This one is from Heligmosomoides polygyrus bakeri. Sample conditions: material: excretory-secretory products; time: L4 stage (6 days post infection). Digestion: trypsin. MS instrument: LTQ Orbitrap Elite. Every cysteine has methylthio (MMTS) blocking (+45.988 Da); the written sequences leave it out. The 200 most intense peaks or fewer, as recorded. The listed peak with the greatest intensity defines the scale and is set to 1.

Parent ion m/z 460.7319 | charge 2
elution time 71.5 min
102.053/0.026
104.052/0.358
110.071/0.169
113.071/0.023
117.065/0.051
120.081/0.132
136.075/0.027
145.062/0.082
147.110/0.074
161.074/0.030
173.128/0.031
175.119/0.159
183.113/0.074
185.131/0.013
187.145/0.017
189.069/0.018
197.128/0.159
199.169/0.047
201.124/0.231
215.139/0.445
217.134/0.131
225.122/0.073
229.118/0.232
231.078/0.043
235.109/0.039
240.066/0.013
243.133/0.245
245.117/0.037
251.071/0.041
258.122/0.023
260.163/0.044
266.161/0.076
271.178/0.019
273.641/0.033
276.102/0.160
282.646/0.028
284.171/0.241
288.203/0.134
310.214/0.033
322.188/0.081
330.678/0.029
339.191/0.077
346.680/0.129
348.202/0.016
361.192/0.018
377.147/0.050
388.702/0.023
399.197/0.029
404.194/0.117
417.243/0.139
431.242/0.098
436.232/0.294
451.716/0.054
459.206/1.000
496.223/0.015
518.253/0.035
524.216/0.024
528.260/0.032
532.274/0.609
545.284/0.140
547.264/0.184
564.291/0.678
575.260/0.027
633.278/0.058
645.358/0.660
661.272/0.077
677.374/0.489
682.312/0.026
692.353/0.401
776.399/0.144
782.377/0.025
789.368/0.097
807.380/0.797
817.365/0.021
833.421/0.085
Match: SGMIDELR
Reliability: 0.90
Modified residues: none | Chemical formula: C37H65N11O14S | Theoretical neutral mass: 919.4433 Da | Mass error: +6.4 ppm | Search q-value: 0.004 | Source protein: SCP domain-containing protein (HPBE_LOCUS18984, A0A183GAE5) | Residues: 130-137 | Organism: Heligmosomoides polygyrus | Peptide ends: one end was not made by the enzyme
Peak labels: 175.12: y1, 288.20: y2, 417.24: y3, 532.27: y4, 645.36: y5, 776.40: y6, 388.70: y6++, 833.42: y7, 145.06: b2, 276.10: b3, 271.18: y2-NH3, 117.07: a2, 104.05: M immonium
Probable second peptide in the scan: IDFNFHK, 2+, precursor 460.73. Ions: 229.12: b2, 284.17: y2, 431.24: y3, 545.28: y4, 692.35: y5, 807.38: y6